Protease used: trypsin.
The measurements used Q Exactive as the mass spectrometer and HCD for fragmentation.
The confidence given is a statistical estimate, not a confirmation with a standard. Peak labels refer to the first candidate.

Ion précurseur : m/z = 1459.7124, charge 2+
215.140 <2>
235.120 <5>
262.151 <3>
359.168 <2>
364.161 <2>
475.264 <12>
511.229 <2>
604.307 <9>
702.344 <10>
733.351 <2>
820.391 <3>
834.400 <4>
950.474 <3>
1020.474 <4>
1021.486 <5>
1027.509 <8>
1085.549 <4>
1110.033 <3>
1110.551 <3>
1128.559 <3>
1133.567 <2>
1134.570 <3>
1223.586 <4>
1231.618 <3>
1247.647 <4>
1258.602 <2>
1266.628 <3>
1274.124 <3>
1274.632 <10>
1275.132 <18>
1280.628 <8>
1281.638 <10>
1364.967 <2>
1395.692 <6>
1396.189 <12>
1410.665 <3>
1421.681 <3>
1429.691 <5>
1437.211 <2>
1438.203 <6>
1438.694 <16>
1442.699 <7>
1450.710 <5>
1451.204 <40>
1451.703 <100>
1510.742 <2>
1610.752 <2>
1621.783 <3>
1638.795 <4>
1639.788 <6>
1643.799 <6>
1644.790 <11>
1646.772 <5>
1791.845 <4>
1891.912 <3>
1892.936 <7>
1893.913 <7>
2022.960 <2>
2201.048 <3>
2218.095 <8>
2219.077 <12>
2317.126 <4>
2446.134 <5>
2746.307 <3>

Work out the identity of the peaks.
1451.703: precursor-NH3++ isotope; 1451.204: precursor-NH3++; 475.264: y4+; 1644.790: y13+ isotope; 702.344: b6+; 1281.638: y10+ isotope; 604.307: y5+; 1027.509: b9+; 1280.628: y10+; 1639.788: b14+ isotope; 1643.799: y13+; 1450.710: precursor-H2O++; 1021.486: y8+ isotope; 834.400: y7+; 1020.474: y8+; 1638.795: b14+; 1891.912: y15+; 1274.124: y21++; 1128.559: b10+; 262.151: y2+; 1110.551: b10-H2O+; 1258.602: b11-NH3+; 733.351: y6+; 215.140: a2+; 511.229: internal FPHE; 359.168: y3-NH3+; 364.161: internal PHE; 1133.567: y9+

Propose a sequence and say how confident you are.
ELESSRPVETFPHEFLWTEEVNSR [0.99]

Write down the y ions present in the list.
y2, y4, y5, y6, y7, y8, y9, y10, y13, y15 and y21.

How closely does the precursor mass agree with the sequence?
Computed m/z 1459.7014, giving +7.5 ppm error.